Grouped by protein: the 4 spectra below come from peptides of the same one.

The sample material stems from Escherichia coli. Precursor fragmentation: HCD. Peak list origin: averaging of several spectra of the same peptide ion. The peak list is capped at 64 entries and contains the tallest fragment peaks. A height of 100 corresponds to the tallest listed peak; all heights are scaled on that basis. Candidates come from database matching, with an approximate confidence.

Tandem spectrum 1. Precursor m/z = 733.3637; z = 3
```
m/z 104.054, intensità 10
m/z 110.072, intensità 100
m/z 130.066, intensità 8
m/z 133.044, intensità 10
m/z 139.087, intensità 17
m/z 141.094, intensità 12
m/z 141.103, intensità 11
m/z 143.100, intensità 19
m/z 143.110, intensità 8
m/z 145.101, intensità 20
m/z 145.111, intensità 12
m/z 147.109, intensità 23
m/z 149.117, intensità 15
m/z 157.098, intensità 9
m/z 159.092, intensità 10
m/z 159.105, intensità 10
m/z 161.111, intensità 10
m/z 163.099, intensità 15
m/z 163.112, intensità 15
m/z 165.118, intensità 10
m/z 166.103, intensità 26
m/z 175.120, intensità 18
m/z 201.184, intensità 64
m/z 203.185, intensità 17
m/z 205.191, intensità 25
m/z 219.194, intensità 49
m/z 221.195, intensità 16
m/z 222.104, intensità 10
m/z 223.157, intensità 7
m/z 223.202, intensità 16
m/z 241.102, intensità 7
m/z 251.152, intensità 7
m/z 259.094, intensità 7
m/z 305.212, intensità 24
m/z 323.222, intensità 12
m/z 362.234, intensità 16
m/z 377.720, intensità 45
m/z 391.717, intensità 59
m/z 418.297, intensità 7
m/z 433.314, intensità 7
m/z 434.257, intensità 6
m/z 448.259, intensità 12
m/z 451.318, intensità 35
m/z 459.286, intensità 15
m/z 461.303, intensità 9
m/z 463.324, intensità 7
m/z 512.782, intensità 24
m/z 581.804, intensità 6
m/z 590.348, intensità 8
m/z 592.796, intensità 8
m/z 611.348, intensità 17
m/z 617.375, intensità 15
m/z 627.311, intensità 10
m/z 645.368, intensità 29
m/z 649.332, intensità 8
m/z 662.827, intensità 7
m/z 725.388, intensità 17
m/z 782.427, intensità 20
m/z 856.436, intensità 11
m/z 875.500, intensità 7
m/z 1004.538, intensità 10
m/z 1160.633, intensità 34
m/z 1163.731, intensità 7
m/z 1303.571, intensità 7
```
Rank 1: [iTRAQ8plex]-PGWHIEC[Carbamidomethyl]SAMNC[Carbamidomethyl]K[iTRAQ8plex] - 0.99
Peak annotations: imm. M 104.05 | imm. H 110.07 | imm. C(cam) 133.04 | imm. W 159.09 | intact tag 305.21 | b4^2+ 391.72 | y1-18 433.31 | b5^2+ 448.26 | y1 451.32 | b2 459.29 | b6^2+ 512.78 | b7^2+ 592.80 | y2 611.35 | a3 617.38 | b8-18^2+ 627.31 | b3 645.37 | b9-18^2+ 662.83 | y3 725.39 | b4 782.43 | y4 856.44 | y8 1303.57

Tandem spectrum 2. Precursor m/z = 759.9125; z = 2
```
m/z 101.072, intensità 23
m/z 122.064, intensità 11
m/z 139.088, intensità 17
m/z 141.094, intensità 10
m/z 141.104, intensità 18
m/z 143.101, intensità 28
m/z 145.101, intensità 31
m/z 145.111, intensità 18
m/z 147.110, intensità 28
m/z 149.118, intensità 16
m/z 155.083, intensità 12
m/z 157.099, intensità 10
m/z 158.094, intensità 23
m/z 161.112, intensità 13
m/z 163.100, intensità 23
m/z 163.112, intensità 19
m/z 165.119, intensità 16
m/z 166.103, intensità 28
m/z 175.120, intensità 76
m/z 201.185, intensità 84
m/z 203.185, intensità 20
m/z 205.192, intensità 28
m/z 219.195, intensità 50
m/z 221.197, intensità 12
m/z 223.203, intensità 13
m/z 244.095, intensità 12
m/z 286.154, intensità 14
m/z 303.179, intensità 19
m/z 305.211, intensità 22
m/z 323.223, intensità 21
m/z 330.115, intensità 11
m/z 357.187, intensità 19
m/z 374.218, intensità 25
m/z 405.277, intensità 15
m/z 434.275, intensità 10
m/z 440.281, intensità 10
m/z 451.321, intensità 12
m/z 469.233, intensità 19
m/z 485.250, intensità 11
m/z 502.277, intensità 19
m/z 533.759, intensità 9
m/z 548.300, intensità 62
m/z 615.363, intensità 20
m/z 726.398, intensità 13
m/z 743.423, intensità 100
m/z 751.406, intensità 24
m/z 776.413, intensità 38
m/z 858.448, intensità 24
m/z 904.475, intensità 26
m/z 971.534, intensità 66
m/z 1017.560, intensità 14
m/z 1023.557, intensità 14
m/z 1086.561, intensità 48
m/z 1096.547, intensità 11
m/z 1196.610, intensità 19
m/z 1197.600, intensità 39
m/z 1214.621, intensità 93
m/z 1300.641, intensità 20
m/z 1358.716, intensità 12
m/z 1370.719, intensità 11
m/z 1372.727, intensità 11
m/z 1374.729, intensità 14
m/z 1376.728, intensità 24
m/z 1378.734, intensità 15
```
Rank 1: [iTRAQ8plex]-QDLDQLQAGAR - 0.99
Peak annotations: imm. Q 101.07 | y1-17 158.09 | y1 175.12 | internal DQ 244.10 | y3-17 286.15 | y3 303.18 | intact tag 305.21 | y4-17 357.19 | y4 374.22 | a1 405.28 | y5-17 485.25 | y5 502.28 | b2 548.30 | y6 615.36 | y7-17 726.40 | y7 743.42 | prec-17^2+ 751.41 | b4 776.41 | y8 858.45 | b5 904.48 | y9 971.53 | b6 1017.56 | y10 1086.56

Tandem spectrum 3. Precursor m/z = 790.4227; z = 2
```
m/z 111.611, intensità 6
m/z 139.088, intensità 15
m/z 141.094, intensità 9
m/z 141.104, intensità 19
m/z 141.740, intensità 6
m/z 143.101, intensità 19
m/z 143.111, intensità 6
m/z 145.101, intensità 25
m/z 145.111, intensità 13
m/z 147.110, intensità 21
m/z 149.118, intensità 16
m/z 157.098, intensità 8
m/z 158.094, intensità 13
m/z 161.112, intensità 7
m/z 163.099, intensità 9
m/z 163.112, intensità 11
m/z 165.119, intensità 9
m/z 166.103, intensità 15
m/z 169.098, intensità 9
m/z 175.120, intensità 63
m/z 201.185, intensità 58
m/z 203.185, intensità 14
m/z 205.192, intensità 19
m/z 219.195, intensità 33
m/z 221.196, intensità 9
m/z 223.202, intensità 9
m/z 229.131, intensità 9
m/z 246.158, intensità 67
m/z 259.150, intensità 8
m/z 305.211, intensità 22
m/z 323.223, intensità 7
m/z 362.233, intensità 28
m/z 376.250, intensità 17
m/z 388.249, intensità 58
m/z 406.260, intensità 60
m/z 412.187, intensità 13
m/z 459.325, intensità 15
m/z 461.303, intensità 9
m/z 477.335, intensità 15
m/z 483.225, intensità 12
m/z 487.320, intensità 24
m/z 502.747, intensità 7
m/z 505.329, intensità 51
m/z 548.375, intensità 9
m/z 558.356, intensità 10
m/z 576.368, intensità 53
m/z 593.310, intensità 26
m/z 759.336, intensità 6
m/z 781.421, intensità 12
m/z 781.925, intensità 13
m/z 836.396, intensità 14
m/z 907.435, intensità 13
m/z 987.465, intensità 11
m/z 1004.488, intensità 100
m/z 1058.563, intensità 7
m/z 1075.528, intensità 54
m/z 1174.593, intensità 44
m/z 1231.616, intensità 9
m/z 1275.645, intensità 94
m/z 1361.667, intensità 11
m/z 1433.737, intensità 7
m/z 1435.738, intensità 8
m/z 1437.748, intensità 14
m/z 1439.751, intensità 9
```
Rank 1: [iTRAQ8plex]-TVAPAGGEAFEAR - 0.99
Peak annotations: internal AP-28 141.10 | y1-17 158.09 | internal AP 169.10 | y1 175.12 | y2-17 229.13 | y2 246.16 | intact tag 305.21 | b1 406.26 | internal PAGGE 412.19 | a2 477.34 | internal PAGGEA 483.23 | b2-18 487.32 | y10^2+ 502.75 | b2 505.33 | a3 548.38 | b3-18 558.36 | b3 576.37 | y5 593.31 | prec-18^2+ 781.42 | prec-17^2+ 781.93 | y8 836.40 | y9 907.44 | y10-17 987.47 | y10 1004.49 | y11 1075.53 | y12 1174.59

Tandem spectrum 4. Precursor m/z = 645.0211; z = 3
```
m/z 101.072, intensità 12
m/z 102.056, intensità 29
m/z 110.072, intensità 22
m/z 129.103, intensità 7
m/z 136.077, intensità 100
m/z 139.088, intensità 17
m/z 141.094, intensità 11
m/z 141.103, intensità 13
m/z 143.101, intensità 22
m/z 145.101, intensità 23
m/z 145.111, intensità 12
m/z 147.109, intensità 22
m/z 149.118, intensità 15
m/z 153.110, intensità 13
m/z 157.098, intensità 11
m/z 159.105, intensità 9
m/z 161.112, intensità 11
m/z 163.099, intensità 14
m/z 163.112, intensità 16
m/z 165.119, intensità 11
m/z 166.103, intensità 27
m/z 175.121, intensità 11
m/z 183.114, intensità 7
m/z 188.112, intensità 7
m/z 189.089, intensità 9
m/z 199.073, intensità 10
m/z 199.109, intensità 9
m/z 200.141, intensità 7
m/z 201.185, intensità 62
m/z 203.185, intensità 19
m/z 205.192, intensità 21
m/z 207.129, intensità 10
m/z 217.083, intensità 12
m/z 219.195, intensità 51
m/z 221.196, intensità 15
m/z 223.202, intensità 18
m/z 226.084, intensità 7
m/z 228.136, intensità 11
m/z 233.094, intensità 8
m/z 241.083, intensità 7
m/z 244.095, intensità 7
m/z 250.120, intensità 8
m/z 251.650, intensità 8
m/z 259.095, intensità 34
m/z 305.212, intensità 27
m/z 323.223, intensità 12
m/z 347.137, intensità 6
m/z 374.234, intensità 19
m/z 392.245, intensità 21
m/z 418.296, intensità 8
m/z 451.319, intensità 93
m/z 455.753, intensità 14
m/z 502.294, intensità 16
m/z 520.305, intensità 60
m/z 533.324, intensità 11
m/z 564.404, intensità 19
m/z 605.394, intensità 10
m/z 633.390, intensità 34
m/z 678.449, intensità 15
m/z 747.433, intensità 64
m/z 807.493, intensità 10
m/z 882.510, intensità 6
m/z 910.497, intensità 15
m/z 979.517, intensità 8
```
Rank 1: [iTRAQ8plex]-SQLNYSEENLK[iTRAQ8plex] - 0.99
Peak annotations: imm. Q 101.07 | imm. E 102.06 | imm. Y 136.08 | intact tag 305.21 | b1 392.25 | y1 451.32 | b2-18 502.29 | b2 520.31 | y2 564.40 | a3 605.39 | b3 633.39 | y3 678.45 | b4 747.43 | y4 807.49 | a5 882.51 | b5 910.50 | b6-18 979.52

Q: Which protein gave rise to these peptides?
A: Cysteine--tRNA ligase (cysS, P21888).

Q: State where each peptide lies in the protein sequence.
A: QDLDQLQAGAR (158-168), PGWHIECSAMNCK (203-215), SQLNYSEENLK (300-310), TVAPAGGEAFEAR (329-341).

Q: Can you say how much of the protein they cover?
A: That is 48 of 461 residues, so 10%.